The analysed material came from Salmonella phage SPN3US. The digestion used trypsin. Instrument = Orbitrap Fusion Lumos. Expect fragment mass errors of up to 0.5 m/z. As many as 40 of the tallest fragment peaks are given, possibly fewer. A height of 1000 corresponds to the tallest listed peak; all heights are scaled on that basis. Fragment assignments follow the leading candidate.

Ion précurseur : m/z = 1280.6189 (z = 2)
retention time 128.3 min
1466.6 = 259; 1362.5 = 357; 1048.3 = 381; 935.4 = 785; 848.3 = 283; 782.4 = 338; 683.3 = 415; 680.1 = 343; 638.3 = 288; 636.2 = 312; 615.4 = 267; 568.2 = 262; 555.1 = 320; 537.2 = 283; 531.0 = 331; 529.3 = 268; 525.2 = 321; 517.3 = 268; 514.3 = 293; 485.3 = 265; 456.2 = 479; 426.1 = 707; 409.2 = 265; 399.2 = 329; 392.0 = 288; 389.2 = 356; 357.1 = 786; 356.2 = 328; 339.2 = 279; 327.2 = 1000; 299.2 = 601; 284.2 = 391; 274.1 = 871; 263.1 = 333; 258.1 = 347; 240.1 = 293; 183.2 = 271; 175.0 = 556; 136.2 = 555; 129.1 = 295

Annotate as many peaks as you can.
175.0,y1
274.1,y2
299.2,a2
327.2,b2
389.2,y3
409.2,b3-NH3
426.1,b3
517.3,y4
537.2,b4-H2O
555.1,b4
683.3,b5
782.4,b6
848.3,y7
935.4,y8
1048.3,y9
1362.5,y12

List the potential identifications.
- YYVEQVIDSTAENISSMLQDVR, 0.99

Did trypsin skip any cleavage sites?
No, none.

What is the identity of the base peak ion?
Peak at m/z 327.2, assigned b2: the first 2 residues (YY), charge 1+.

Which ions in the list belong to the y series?
y1, y2, y3, y4, y7, y8, y9 and y12.

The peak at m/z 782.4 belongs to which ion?
Ion b6 is the peak at m/z 782.4: the first 6 residues (YYVEQV), charge 1+.